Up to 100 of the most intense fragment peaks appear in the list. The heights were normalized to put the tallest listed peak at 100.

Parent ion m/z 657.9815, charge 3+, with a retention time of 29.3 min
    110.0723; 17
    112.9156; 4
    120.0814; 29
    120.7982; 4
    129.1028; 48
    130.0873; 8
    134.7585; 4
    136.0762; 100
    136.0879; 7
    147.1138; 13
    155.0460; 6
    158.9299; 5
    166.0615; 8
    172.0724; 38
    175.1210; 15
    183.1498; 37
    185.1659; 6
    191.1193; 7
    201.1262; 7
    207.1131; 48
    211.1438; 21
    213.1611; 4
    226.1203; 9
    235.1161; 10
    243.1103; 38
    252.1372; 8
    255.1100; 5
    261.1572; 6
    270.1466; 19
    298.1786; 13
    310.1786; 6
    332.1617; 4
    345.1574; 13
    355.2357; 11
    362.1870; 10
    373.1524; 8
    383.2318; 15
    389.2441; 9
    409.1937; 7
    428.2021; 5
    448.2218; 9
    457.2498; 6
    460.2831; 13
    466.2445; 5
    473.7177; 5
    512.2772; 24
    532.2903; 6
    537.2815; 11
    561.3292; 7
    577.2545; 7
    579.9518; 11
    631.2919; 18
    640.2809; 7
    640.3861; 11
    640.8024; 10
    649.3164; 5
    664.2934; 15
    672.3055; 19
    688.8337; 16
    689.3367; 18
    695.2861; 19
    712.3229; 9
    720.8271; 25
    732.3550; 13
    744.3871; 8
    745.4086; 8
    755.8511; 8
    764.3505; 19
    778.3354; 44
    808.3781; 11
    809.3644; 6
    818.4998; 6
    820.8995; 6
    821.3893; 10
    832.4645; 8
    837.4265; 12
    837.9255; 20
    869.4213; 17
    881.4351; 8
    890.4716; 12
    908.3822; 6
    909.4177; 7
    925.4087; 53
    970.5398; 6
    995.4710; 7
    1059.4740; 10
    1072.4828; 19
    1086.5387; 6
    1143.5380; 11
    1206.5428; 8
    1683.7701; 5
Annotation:
136.0762,imm Y
207.1131,a_2
120.0814,imm F
720.8271,y_12^2
837.9255,y_15-64^2+i
695.2861,y_6
672.3055,y_11^2
764.3505,y_13^2
689.3367,y_12-64^2+i
869.4213,y_15^2
110.0723,imm H
688.8337,y_12-64^2
175.1210,y_1
732.3550,y_13-64^2
298.1786,internal-PLS
837.4265,y_15-64^2
579.9518,y_15^3
808.3781,y_7
1059.4740,y_9
712.3229,y_12-17^2
1206.5428,y_10
881.4351,y_8-64
995.4710,y_9-64
409.1937,y_3
820.8995,y_14^2
532.2903,b_5
332.1617,b_3
Rank 1: AYPLSPHFNHLGNDM[Oxidation]SR
Probability: 0.99
Modified residues: oxidation on M15
Formula: C86H126N26O26S
Precursor error: +8.6 ppm
Explained intensity: 38%
Cleavages seen: 11 of 16
Taxon: Saccharomyces cerevisiae

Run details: The sample was sourced from Saccharomyces cerevisiae. The sample: material: mitochondria; genotype: fmp40 deletion; method: Orbitrap Exploris 480, DDA positive mode. For digestion, trypsin was used. Which fragmentation method? HCD.